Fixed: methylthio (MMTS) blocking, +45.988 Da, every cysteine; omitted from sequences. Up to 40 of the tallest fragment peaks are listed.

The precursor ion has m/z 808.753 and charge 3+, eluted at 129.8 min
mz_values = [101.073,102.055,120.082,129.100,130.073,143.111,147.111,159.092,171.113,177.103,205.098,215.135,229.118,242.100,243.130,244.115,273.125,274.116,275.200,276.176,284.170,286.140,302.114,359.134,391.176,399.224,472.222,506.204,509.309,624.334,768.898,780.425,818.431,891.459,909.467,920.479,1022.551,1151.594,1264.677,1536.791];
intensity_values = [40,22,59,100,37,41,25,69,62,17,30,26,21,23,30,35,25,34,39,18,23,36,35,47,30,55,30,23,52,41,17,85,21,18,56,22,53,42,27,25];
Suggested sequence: LGIDWGFVGSQLELEGVDSFKK (almost certain, 98%)
PTMs: none | Calculated mass: 2423.2373 Da | Matched intensity: 71% | Organism: Solanum tuberosum | Residues the ladder does not order: L1-G2, I3-D4, G6-F7, G9-Q11, G16-V17, S19-K21
Peak labels: 102.055 immonium E, 120.082 immonium F, 147.111 y1, 159.092 immonium W, 171.113 b2, 177.103 internal GF-CO, 205.098 internal GF, 229.118 internal ID, 274.116 internal DW-CO, 286.140 internal GID, 302.114 internal DW, 359.134 internal DWG, 391.176 internal WGF, 399.224 b4, 472.222 internal GIDW, 506.204 internal DWGF, 509.309 y4, 624.334 y5, 768.898 y14(2+), 780.425 y7, 818.431 y15(2+), 891.459 y8-H2O, 909.467 y8, 920.479 y17(2+), 1022.551 y9, 1151.594 y10, 1264.677 y11, 1536.791 y14

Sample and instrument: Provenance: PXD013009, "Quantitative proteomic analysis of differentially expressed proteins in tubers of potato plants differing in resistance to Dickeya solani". Taxon: Solanum tuberosum. Conditions of this sample: material: tuber tissue. The sample was digested using trypsin. The instrument in this experiment was Q Exactive.